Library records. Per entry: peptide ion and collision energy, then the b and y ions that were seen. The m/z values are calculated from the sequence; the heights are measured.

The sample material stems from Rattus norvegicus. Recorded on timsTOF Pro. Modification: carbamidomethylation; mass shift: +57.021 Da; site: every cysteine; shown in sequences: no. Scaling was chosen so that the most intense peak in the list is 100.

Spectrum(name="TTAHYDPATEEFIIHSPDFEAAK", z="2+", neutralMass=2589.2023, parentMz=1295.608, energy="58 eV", peak_list=[(418.230, 100, "y4"), (565.298, 63, "y5"), (574.262, 71, "b5"), (689.289, 63, "b6"), (777.378, 68, "y7"), (857.379, 63, "b8"), (1001.469, 69, "y9"), (1114.553, 33, "y10")])

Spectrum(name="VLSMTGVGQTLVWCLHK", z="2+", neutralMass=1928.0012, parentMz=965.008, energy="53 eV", peak_list=[(284.172, 100, "y2"), (300.192, 87, "b3"), (557.286, 83, "y4"), (589.301, 76, "b6"), (688.370, 43, "b7"), (743.366, 67, "y5"), (745.391, 13, "b8"), (842.434, 47, "y6"), (955.518, 43, "y7"), (1056.566, 40, "y8"), (1184.625, 52, "y9"), (1186.650, 44, "b12"), (1241.646, 56, "y10"), (1397.736, 26, "y12"), (1629.824, 32, "y14")])

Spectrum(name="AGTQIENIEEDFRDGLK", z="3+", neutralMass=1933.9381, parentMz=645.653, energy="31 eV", peak_list=[(358.172, 25, "b4"), (471.256, 27, "b5"), (554.767, 36, "y9 2+"), (600.299, 19, "b6"), (611.309, 23, "y10 2+"), (668.331, 50, "y11 2+"), (732.852, 76, "y12 2+"), (735.415, 23, "y6"), (789.394, 100, "y13 2+"), (850.442, 24, "y7"), (853.423, 55, "y14 2+"), (903.947, 34, "y15 2+"), (932.458, 29, "y16 2+"), (979.484, 17, "y8"), (1108.527, 9, "y9")])

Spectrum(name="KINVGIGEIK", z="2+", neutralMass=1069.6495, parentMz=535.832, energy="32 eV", peak_list=[(260.197, 56, "y2"), (446.261, 100, "y4"), (455.298, 25, "b4"), (616.366, 87, "y6"), (625.403, 42, "b6"), (682.425, 28, "b7"), (715.435, 61, "y7"), (811.467, 35, "b8"), (829.478, 88, "y8"), (924.551, 62, "b9"), (942.562, 91, "y9")])